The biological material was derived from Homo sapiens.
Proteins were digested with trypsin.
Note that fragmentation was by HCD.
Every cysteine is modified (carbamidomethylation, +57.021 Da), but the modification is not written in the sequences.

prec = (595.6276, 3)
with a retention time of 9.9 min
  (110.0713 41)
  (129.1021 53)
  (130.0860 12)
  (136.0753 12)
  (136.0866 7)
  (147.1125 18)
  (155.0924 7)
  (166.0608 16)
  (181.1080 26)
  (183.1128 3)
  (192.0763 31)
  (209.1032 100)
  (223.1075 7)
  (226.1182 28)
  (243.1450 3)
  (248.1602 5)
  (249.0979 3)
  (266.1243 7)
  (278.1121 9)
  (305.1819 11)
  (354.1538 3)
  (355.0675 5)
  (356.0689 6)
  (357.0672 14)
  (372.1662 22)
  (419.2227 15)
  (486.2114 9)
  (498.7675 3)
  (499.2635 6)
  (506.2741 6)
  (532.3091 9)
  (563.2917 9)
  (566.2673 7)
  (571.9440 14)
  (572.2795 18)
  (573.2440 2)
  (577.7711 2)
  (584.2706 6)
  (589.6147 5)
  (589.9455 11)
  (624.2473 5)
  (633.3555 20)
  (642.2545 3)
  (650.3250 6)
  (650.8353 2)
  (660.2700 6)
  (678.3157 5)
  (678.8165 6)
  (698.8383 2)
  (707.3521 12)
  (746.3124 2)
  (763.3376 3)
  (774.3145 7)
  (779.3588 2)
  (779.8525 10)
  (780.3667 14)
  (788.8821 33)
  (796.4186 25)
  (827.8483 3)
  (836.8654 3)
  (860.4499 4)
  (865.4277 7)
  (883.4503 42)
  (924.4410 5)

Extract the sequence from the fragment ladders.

From precursor m/z 595.6276 and charge 3+, the neutral mass comes to 1783.861 Da.

y ions: C-terminus first, starting mass water plus a proton (19.018):
y1 147.1125: +128.0947 = K
y2 248.1602: +101.0477 = T
y3 305.1819: +57.0217 = G
y4 419.2227: +114.0408 = N
y5 532.3091: +113.0864 = L/I
y6 633.3555: +101.0464 = T
y7 796.4186: +163.0631 = Y
y8 883.4503: +87.0317 = S
From the final y ion to the full peptide (MH+): 901.42 = unidentified residues

b ions: N-terminus first, starting mass one proton (1.007):
b2 209.1032: +208.0959 = a gap that fits A + H (order open)
b3 372.1662: +163.0630 = Y
b4 486.2114: +114.0452 = N
b5 573.2440: +87.0326 = S
b6 660.2700: +87.0260 = S
b7 774.3145: +114.0445 = N

Given the precursor mass, the b ion at 774.3145 and the y ion at 883.4503 break bonds that are 128.11 apart: K

What the steps support is [208.0959 Da]YNSSNKSYTLNGTK; they leave the rest open. Leu and Ile weigh the same, so both are written L.

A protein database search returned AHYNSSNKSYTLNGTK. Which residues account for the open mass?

208.0959: AH, 208.096 by calculation
The whole peptide comes to 1783.849 Da, against 1783.861 measured.

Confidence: strong
Marked peaks: 110.07 = immonium H, 129.10 = y1-H2O, 130.09 = y1-NH3, 136.08 = immonium Y, 147.11 = y1, 181.11 = a2, 209.10 = b2, 243.15 = NK internal, 248.16 = y2, 278.11 = YN internal, 305.18 = y3, 354.15 = b3-H2O, 372.17 = b3, 419.22 = y4, 486.21 = b4, 506.27 = y9^2, 532.31 = y5, 563.29 = y10^2, 571.94 = y15^3, 572.28 = y15^3 isotope, 573.24 = b5, 589.61 = p-H2O^3, 589.95 = p-NH3^3, 633.36 = y6, 650.33 = y12^2, 660.27 = b6, 698.84 = y13-NH3^2, 707.35 = y13^2, 774.31 = b7, 780.37 = y14-NH3^2, 788.88 = y14^2, 796.42 = y7, 883.45 = y8